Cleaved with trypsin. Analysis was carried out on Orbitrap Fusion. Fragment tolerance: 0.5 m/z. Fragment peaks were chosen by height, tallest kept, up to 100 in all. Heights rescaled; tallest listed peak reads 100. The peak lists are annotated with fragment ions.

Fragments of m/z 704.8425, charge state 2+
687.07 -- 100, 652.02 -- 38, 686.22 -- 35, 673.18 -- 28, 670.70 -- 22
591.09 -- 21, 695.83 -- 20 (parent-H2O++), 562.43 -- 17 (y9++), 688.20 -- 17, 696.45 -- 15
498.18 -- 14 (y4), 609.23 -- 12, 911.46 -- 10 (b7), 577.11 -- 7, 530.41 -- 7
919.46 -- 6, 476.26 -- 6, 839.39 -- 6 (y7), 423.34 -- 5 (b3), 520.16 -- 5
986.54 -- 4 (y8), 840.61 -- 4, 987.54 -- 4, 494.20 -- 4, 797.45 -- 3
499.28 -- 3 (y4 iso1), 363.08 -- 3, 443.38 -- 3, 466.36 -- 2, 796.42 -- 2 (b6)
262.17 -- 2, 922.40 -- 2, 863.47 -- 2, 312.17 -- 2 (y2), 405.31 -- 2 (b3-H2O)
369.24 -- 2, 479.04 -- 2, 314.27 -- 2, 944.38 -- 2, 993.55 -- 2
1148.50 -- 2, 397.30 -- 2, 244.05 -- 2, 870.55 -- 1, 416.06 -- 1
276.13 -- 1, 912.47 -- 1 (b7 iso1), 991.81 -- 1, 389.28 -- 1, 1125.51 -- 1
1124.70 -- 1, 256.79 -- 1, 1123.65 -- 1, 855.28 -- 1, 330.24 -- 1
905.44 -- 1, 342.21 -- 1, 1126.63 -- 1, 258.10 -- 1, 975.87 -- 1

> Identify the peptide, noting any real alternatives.
WVHM(+15.99)IIDEGHR
Conf.: 99%
Other possibilities: none

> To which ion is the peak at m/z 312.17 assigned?
The peak at m/z 312.17 belongs to y2, i.e. the last 2 residues (HR), charge 1+.

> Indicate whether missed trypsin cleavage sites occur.
It has none.

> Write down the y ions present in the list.
y2, y4, y7, y8 and y9.

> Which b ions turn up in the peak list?
b3, b6 and b7.